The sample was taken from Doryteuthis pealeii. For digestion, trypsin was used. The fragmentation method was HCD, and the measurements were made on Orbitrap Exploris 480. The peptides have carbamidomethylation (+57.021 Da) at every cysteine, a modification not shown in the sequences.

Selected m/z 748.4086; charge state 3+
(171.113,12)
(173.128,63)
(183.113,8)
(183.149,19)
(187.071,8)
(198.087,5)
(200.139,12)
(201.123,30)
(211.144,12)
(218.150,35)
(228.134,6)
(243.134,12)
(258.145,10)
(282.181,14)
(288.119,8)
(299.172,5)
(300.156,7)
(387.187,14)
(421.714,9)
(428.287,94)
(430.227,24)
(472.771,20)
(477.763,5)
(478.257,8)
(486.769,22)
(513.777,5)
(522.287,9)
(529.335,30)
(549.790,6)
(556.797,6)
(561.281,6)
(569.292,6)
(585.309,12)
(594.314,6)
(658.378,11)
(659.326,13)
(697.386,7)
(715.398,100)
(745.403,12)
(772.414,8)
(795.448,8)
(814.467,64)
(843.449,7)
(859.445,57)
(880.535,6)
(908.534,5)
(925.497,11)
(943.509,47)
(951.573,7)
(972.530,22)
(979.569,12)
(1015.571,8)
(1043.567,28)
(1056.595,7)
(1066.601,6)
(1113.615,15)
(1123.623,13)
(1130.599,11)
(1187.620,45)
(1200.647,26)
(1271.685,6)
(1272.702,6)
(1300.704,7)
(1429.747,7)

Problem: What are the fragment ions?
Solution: y2 +AK (218.150) | y4 +PI (428.287) | y5 +T (529.335) | y6 +E (658.378) | y7 +G (715.398) | y8 +V (814.467) | y9 +E (943.509) | y10 +L (1056.595) | y11 +G (1113.615) | y12 +S (1200.647) | y13 +A (1271.685) | b2 +TV (201.123) | b5 +M(ox)GR (561.281) | b7 +IA (745.403) | b8 +N (859.445) | b8++ (430.227) | b9 +L (972.530) | b9++ (486.769) | b10 +A (1043.567) | b10++ (522.287) | b11 +S (1130.599) | b12 +G (1187.620) | b12++ (594.314) | b13 +L (1300.704) | b14 +E (1429.747) | y2-H2O (200.139) | y7-H2O (697.386) | y9-H2O (925.497) | b2-H2O (183.113) | b8-CH4SO (795.448) | b8-NH3++ (421.714) | b9-CH4SO (908.534) | b9-H2O++ (477.763) | b9-NH3++ (478.257) | b10-CH4SO (979.569) | b10-NH3++ (513.777) | b11-CH4SO (1066.601) | b11-H2O++ (556.797) | b12-CH4SO (1123.623) | b12-H2O++ (585.309) | a2 (173.128) | a10 (1015.571) | a13 (1272.702) | int. GL (171.113) | int. PI-CO (183.149) | int. GE (187.071) | int. PI (211.144) | int. NL (228.134) | int. LE (243.134) | int. SGL (258.145) | int. PIA (282.181) | int. GET (288.119) | int. IAN (299.172) | int. GLE (300.156) | int. SGLE (387.187)

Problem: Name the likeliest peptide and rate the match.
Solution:
* TVM(ox)GRIANLASGLEVGETPIAK (0.99)

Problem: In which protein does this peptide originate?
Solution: Sodium/potassium-transporting ATPase subunit alpha (A4LAB2), residues 270 to 291.

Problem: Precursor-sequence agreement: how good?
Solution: From the calculated m/z, 748.4070, an error of +2.2 ppm follows.